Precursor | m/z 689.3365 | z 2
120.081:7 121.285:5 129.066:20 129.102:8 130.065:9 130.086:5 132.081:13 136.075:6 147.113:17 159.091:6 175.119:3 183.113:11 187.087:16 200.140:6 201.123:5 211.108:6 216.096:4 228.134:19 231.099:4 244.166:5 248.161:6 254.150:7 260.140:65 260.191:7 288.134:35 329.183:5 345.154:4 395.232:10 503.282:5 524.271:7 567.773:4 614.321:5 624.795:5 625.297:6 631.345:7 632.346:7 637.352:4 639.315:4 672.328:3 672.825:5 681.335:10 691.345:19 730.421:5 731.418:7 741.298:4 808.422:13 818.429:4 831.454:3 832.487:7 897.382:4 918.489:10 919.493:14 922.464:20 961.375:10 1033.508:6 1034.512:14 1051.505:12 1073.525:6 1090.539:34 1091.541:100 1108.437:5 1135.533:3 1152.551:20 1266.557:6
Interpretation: TWGDSTVQQDIK (confidence 0.99)
Modified residues: none | Matched intensity: 32% | Bond coverage: 8 of 11 | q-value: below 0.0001 | Stretches of unproven order: T1-W2, Q9-I11
Peak identities:
- 129.102: y1-H2O
- 130.086: y1-NH3
- 147.113: y1
- 159.091: imm W
- 260.140: a2
- 288.134: b2
- 329.183: internal TVQ
- 345.154: b3
- 503.282: y4
- 614.321: y5-NH3
- 631.345: y5
- 730.421: y6
- 831.454: y7
- 918.489: y8
- 1033.508: y9
- 1073.525: y10-NH3
- 1090.539: y10

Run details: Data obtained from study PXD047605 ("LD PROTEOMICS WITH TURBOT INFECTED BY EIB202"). The sample analysed here came from Scophthalmus maximus. Protease used: trypsin. The fragmentation method was HCD, and the measurements were made on Q Exactive HF.